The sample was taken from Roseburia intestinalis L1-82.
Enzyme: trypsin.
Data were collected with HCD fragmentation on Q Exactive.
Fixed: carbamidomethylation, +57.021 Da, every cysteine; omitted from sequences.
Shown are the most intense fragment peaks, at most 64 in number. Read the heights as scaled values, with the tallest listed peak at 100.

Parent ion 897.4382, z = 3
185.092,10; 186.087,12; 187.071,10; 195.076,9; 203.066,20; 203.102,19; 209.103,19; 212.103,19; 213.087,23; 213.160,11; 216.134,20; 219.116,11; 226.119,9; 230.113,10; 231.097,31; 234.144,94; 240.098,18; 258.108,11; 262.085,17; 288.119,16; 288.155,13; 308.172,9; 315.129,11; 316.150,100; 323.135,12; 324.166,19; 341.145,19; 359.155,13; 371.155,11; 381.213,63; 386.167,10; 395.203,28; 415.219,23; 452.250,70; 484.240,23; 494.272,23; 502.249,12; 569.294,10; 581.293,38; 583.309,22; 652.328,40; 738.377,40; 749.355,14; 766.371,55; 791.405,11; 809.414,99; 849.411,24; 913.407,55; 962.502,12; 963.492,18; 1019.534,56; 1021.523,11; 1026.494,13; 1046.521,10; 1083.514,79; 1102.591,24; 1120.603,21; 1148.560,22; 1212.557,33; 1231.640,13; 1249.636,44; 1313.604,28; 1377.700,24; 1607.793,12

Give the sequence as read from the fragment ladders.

Precursor at m/z 897.4382 and 3+, hence neutral mass 2689.293 Da.

y series | from C-terminus | start H2O + H+ (19.018):
y2 234.144: +215.126 = a mass that would fit K + S
y3 381.213: +147.069 = F
y4 452.250: +71.037 = A
y5 581.293: +129.043 = E
y6 652.328: +71.035 = A
y7 766.371: +114.043 = N
y8 913.407: +147.036 = M(+15.99)
y9 1026.494: +113.087 = L/I
y10 1083.514: +57.020 = G
y11 1212.557: +129.043 = E
y12 1313.604: +101.047 = T
End of the y ladder to MH+: 1376.70 = residues left unassigned

b ladder, starting at 1.007 for a proton, read from the N-terminus:
b2 203.066: +202.059 = a mass that would fit A + M, or D + S
b3 316.150: +113.084 = L/I
b4 415.219: +99.069 = V
b5 502.249: +87.030 = S
b7 738.377: +236.128 = a mass that would fit H + V
b8 809.414: +71.037 = A
b ion 1120.603: +311.189 = residues left unassigned
b ion 1249.636: +129.033 = E
b ion 1377.700: +128.064 = Q
b ion 1607.793: +230.093 = a mass that would fit E + T, or M + V

Combined: [202.059 Da]LVS[236.128 Da]A[311.189 Da]EQTEGLM[Oxidation]NAEAF[215.126 Da]. These steps give only the mass of each gap. Read L as L or I.

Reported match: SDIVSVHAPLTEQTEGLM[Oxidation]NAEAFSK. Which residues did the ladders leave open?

Gap 202.059 -> SD (202.059)
Gap 236.128 -> VH (236.127)
Gap 311.189 -> PLT (311.185)
Gap 215.126 -> SK (215.127)
Its calculated mass is 2689.291 Da, and the precursor gives 2689.293.

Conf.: firm, 99%
Peak assignments:
- internal NA, 186.087
- internal EG, 187.071
- b2, 203.066
- internal TE-CO, 203.102
- internal HA, 209.103
- internal QT-H2O, 212.103
- internal TE-H2O, 213.087
- internal IV, 213.160
- y2-H2O, 216.134
- internal QT, 230.113
- internal TE, 231.097
- y2, 234.144
- internal EQ-H2O, 240.098
- internal EQ, 258.108
- internal M[Oxidation]N, 262.085
- internal TEG, 288.119
- a3, 288.155
- internal VHA, 308.172
- internal NAE, 315.129
- b3, 316.150
- internal SVH, 324.166
- internal TEQ-H2O, 341.145
- internal TEQ, 359.155
- y3, 381.213
- internal NAEA, 386.167
- internal SVHA, 395.203
- b4, 415.219
- y4, 452.250
- b5-H2O, 484.240
- b5, 502.249
- internal PLTEQ, 569.294
- y5, 581.293
- b6-H2O, 583.309
- y6, 652.328
- b7, 738.377
- y7, 766.371
- b8-H2O, 791.405
- b8, 809.414
- y8-CH4SO, 849.411
- y8, 913.407
- y9, 1026.494
- y10, 1083.514
- b11-H2O, 1102.591
- b11, 1120.603
- y11-CH4SO, 1148.560
- y11, 1212.557
- b12-H2O, 1231.640
- b12, 1249.636
- y12, 1313.604
- b13, 1377.700
- b15, 1607.793